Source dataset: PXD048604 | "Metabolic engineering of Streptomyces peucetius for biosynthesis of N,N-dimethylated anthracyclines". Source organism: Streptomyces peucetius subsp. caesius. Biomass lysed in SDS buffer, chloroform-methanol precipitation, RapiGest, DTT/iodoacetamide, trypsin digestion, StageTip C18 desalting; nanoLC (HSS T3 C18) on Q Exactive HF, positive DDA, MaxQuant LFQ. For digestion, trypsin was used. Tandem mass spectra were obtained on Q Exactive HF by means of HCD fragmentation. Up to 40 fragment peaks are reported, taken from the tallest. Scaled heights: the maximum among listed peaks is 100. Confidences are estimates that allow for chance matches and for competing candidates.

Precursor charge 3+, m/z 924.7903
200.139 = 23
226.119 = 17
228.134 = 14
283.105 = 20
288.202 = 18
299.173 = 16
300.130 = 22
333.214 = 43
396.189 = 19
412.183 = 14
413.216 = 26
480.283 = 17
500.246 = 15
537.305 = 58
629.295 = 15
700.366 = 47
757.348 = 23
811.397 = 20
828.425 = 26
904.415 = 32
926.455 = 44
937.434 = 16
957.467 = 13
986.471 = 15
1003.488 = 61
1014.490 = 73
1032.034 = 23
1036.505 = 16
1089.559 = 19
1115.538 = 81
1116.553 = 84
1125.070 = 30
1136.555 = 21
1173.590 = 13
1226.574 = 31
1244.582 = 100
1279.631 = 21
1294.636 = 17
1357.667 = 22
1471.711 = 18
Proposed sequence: DKANAEQFVLGQNIETGEQYGFSVK (high)
Modifications: none; Formula: C122H186N32O42; Error: +3.2 ppm; Explained intensity: 74%; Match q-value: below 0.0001; Order taken from the database: D1-A5, L10-G11, S23-K25
Explained peaks: 1244.582: y11, 1115.538: y10, 1014.490: y9, 1003.488: b9, 537.305: y5, 700.366: y6, 926.455: y17-NH3++, 333.214: y3, 904.415: b8, 1226.574: y11-H2O, 413.216: internal LGQN, 828.425: y7, 757.348: b7, 200.139: internal KA, 300.130: internal GQN, 1357.667: y12, 811.397: y7-NH3, 1471.711: y13, 226.119: b2-H2O, 480.283: y4, 299.173: internal LGQ, 629.295: b6, 500.246: b5, 228.134: internal NI, 412.183: b4-NH3, 957.467: y8, 1173.590: b11